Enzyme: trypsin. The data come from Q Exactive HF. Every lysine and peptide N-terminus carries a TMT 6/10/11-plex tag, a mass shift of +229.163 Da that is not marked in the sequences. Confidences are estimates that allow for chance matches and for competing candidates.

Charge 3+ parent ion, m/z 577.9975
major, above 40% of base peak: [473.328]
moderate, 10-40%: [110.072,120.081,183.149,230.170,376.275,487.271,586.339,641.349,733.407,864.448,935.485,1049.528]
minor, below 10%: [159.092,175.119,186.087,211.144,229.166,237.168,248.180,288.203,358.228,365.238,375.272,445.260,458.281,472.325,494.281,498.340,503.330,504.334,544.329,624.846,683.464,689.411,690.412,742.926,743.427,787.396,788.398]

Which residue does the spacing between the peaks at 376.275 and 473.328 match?
For a gap of 97.053, the match is proline (P), with residue mass 97.053.

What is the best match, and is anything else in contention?
QEVFMANPIPK (confident)

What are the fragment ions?
F immonium (120.081) | int(PI-CO) (183.149) | int(AN) (186.087) | int(PI) (211.144) | whole tag (230.170) | y2^2 (237.168) | b1 (358.228) | y1 (376.275) | y2 (473.328) | b2 (487.271) | b3 (586.339) | y4 (683.464) | b4 (733.407) | b5 (864.448) | b6 (935.485) | b7 (1049.528)

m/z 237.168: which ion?
That peak, m/z 237.168, is y2^2: the last 2 residues (PK), charge 2+.

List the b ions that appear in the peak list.
b1, b2, b3, b4, b5, b6 and b7.

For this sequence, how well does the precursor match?
The error is -5.1 ppm relative to the theoretical m/z of 578.0004.

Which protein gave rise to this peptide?
Dehydrogenase/reductase SDR family member 7C (DHRS7C, F7AS64), residues 271 to 281.